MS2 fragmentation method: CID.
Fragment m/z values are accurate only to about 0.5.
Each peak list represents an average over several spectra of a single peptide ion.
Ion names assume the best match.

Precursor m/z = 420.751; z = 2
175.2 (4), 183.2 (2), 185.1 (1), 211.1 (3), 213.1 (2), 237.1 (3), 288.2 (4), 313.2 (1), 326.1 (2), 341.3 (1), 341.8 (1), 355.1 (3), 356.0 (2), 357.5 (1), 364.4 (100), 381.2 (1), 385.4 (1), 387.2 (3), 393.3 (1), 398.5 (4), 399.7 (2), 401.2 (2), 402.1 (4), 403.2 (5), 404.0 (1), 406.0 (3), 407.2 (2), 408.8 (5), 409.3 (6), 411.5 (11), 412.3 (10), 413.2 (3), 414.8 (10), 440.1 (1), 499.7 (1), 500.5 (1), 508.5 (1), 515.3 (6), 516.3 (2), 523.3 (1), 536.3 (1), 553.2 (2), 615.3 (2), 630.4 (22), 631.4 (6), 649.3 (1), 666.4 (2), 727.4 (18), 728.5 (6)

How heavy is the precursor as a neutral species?
Using (m/z − 1.00728) × 2, the mass is 839.487 Da.

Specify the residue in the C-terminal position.
R = arginine.

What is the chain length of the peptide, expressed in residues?
It contains 7 residues.

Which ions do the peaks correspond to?
ion	m/z
y1+ +R	175.2
y2+ +I	288.2
y3+ +L	401.2
y4+ +N	515.3
y5+ +D	630.4
y6+ +P	727.4
y6++	364.4
b2+ +LP	211.1
a2+	183.2
parent-H2O++	411.5
y4+ 13C	516.3
y5+ 13C	631.4
y6+ 13C	728.5

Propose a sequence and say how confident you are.
LPDNLIR
ID confidence: 99%

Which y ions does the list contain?
y1, y2, y3, y4, y5 and y6.

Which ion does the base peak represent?
Peak at m/z 364.4, assigned y6++: the last 6 residues (PDNLIR), charge 2+.